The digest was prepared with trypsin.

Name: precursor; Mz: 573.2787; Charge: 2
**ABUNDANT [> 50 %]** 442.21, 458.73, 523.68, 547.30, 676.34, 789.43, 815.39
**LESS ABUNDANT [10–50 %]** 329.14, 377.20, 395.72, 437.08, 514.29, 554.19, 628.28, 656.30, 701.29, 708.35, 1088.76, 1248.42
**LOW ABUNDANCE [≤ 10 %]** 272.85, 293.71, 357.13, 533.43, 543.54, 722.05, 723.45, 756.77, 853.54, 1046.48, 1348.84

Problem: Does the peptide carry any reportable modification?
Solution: Yes, as follows: phosphorylation on Y1.

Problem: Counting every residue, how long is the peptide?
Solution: 9 residues.

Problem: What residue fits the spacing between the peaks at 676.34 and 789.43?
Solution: The gap equals 113.09 and corresponds to leucine or isoleucine (L/I), which has a residue mass of 113.08.

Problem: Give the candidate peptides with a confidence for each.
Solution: Y[Phospho]IIEGLTEK
Reliability: 98%

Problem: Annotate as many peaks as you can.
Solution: [(789.43, "y7"), (676.34, "y6"), (547.30, "y5"), (442.21, "a3"), (377.20, "y3")]